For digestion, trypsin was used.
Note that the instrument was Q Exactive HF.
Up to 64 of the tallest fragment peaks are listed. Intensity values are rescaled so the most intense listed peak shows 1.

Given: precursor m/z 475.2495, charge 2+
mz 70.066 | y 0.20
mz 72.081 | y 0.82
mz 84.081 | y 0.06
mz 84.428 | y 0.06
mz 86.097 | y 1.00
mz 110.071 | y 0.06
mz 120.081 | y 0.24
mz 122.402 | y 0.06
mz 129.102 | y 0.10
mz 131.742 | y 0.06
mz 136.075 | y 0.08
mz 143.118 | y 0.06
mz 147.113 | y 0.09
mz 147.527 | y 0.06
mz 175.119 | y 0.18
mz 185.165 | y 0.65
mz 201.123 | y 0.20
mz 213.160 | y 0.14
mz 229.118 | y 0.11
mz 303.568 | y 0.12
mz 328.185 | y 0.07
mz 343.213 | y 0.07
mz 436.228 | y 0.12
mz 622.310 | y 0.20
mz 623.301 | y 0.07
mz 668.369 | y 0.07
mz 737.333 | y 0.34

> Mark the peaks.
72.081 imm(V); 86.097 imm(L/I); 120.081 imm(F); 175.119 y1; 185.165 a2; 201.123 int. LD-CO; 213.160 b2; 229.118 int. LD; 328.185 b3; 436.228 y3; 622.310 y4; 737.333 y5

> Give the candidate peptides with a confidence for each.
1) VLDWFNR (prob. 95%)

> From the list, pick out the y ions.
y1, y3, y4 and y5.

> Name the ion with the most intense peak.
The signal at m/z 86.097 corresponds to imm(L/I), namely the immonium ion of leucine or isoleucine.

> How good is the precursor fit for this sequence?
Computed m/z 475.2482, giving +2.8 ppm error.

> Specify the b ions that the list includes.
b2 and b3.